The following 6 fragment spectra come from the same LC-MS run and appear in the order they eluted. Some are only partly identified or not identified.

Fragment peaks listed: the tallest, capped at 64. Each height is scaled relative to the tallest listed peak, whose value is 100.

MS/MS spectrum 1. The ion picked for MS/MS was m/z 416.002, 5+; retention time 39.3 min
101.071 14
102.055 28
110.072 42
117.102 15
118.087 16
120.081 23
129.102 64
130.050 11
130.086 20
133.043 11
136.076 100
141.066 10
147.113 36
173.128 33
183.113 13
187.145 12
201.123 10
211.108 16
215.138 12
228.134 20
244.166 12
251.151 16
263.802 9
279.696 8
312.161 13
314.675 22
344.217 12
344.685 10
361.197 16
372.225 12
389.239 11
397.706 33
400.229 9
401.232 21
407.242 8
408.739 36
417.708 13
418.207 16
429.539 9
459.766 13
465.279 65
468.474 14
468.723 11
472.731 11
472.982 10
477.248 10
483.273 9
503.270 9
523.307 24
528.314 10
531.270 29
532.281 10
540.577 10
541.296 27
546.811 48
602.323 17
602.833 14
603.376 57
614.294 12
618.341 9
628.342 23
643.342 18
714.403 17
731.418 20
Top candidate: LNQVC(+57.02)ATHQHFESRMSK selected as M+3
Estimated confidence: 0.45
Competing matches: something unlisted (0.55)
Identified fragments: Q immonium 101.071 | E immonium 102.055 | H immonium 110.072 | F immonium 120.081 | y1-H2O 129.102 | y1-NH3 130.086 | C(cam) immonium 133.043 | y1 147.113 | b2-NH3 211.108 | b2 228.134 | y10+++ 429.539 | y4-H2O 503.270

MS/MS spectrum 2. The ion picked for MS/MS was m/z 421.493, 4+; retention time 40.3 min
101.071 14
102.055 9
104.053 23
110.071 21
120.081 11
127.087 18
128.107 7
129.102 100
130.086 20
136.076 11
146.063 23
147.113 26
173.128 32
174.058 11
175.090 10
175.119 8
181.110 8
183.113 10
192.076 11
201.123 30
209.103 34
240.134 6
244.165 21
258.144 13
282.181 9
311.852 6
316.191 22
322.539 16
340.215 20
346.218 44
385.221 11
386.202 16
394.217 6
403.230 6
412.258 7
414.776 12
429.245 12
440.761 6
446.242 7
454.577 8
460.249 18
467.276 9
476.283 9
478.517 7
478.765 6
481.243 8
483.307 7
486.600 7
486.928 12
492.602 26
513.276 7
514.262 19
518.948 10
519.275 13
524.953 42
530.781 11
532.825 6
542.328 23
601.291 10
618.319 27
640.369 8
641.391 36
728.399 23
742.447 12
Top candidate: AHIRFKPTLSQQQK selected as M+1
Estimated confidence: 0.90
Identified fragments: Q immonium 101.071 | H immonium 110.071 | F immonium 120.081 | y1-H2O 129.102 | y1-NH3 130.086 | y1 147.113 | a2 181.110 | b2 209.103 | y2-NH3 258.144 | y3-H2O 385.221 | y3-NH3 386.202 | y3 403.230 | b8-H2O++ 467.276 | b8++ 476.283 | y4-H2O 513.276 | y4-NH3 514.262 | b9++ 532.825 | y5-NH3 601.291 | y5 618.319 | b11++ 640.369

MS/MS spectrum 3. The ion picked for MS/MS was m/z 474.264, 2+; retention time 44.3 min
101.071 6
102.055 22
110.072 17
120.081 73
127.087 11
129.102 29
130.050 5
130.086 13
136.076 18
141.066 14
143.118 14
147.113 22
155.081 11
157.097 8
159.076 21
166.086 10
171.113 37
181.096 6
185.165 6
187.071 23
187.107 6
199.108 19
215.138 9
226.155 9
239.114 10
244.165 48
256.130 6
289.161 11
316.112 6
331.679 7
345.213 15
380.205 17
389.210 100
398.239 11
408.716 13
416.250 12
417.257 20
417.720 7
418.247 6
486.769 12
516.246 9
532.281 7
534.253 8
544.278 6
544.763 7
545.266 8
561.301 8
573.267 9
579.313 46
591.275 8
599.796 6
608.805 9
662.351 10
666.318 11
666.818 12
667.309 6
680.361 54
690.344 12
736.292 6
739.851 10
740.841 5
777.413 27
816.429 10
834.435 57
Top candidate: LGPTYATPK
Estimated confidence: 0.99
Identified fragments: GP-CO internal 127.087 | y1-H2O 129.102 | y1-NH3 130.086 | Y immonium 136.076 | a2 143.118 | y1 147.113 | GP internal 155.081 | b2 171.113 | PT-H2O internal 181.096 | PT internal 199.108 | y2-H2O 226.155 | y2 244.165 | GPT internal 256.130 | y6-H2O++ 331.679 | y3 345.213 | y7-H2O++ 380.205 | y7++ 389.210 | y4-H2O 398.239 | y8-H2O++ 408.716 | y4 416.250 | y8++ 417.720 | b5 532.281 | PTYAT internal 534.253 | y5-H2O 561.301 | y5 579.313 | y6-H2O 662.351 | y6 680.361 | y7 777.413 | y8-H2O 816.429 | y8 834.435

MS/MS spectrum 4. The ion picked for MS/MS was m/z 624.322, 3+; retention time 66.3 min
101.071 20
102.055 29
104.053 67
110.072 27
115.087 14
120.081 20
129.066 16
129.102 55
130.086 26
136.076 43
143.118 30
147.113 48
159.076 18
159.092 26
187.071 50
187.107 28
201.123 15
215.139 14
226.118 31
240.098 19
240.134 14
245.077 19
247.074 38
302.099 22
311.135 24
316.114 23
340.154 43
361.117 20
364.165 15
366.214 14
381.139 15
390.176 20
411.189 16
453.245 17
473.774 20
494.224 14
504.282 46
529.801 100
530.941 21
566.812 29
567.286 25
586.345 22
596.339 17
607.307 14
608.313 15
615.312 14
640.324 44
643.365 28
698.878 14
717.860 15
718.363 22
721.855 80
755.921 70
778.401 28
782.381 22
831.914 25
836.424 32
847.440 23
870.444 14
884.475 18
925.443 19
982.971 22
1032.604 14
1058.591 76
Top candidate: MDNPQNLPSGSSRVGAIK
Estimated confidence: 0.90
Identified fragments: Q immonium 101.071 | M immonium 104.053 | y1-H2O 129.102 | y1-NH3 130.086 | y1 147.113 | b2 247.074 | b3 361.117 | PQNL internal 453.245 | y15+++ 504.282 | y11++ 529.801 | y12++ 586.345 | y13++ 643.365 | y14-NH3++ 698.878 | y15++ 755.921 | y11 1058.591

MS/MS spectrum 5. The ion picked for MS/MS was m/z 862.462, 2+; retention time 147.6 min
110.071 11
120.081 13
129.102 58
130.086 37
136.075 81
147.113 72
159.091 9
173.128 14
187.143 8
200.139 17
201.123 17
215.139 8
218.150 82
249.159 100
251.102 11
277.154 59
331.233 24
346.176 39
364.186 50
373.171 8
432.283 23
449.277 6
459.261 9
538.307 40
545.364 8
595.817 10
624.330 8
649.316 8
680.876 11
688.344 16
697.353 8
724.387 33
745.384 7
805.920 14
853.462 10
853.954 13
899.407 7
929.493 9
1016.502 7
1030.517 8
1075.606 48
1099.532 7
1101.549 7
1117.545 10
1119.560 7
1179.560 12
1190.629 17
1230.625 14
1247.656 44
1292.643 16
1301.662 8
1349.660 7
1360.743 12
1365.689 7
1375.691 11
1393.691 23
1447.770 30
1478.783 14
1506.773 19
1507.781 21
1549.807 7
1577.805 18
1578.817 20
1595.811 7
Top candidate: LYSLGN(+0.98)GRWMLTLAK
Estimated confidence: 0.99
Identified fragments: y1-H2O 129.102 | y1-NH3 130.086 | Y immonium 136.075 | y1 147.113 | W immonium 159.091 | LT-CO internal 187.143 | y2-H2O 200.139 | y2-NH3 201.123 | LT internal 215.139 | y2 218.150 | a2 249.159 | YS internal 251.102 | b2 277.154 | y3 331.233 | b3-H2O 346.176 | b3 364.186 | SLGN(+0.98) internal 373.171 | y4 432.283 | b4-H2O 459.261 | y9++ 538.307 | y5 545.364 | y10++ 595.817 | y11++ 624.330 | b6 649.316 | y12++ 680.876 | b12++ 697.353 | y13++ 724.387 | b13-NH3++ 745.384 | y14++ 805.920 | parent-H2O++ 853.462 | parent-NH3++ 853.954 | b9-H2O 1030.517 | y9 1075.606 | b10 1179.560 | y10 1190.629 | y11-NH3 1230.625 | y11 1247.656 | b11 1292.643 | y12 1360.743 | a12 1365.689 | b12-H2O 1375.691 | b12 1393.691 | y13 1447.770 | a13 1478.783 | b13 1506.773 | b13 M+1 1507.781 | a14 1549.807 | b14 1577.805 | b14 M+1 1578.817

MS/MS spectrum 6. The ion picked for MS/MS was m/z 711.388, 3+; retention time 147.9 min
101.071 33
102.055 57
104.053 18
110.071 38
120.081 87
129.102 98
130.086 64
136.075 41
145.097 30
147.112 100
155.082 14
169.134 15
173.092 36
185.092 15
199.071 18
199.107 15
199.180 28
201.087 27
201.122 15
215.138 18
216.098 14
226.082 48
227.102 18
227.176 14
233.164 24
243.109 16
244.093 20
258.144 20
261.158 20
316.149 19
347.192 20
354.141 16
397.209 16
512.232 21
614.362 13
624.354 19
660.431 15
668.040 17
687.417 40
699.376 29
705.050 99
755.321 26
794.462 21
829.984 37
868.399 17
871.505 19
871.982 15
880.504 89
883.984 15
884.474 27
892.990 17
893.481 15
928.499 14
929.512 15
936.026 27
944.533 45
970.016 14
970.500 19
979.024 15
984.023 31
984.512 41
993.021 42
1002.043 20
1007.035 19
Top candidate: ENQTAVDVFRRIILEAEK selected as M+1
Estimated confidence: 0.90
Identified fragments: Q immonium 101.071 | a1 102.055 | F immonium 120.081 | y1-H2O 129.102 | y1-NH3 130.086 | TA-CO internal 145.097 | y1 147.112 | TA-H2O internal 155.082 | TA internal 173.092 | II-CO internal 199.180 | EA internal 201.087 | a2 216.098 | b2-H2O 226.082 | II internal 227.176 | NQ internal 243.109 | b2 244.093 | y2-H2O 258.144 | y3 347.192 | b3-H2O 354.141 | y17+++ 668.040 | y11++ 687.417 | parent-H2O+++ 705.050 | y13++ 794.462 | y14++ 829.984 | y15-H2O++ 871.505 | y15-NH3++ 871.982 | y15++ 880.504 | b15-H2O++ 883.984 | b15-NH3++ 884.474 | b15++ 892.990 | b16++ 928.499 | y16-NH3++ 936.026 | y16++ 944.533 | b17-H2O++ 984.023 | b17-NH3++ 984.512 | b17++ 993.021

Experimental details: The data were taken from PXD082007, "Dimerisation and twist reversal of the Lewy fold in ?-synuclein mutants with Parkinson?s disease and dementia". Biological source: Homo sapiens. The proteins underwent trypsin digestion. The method of fragmentation was HCD.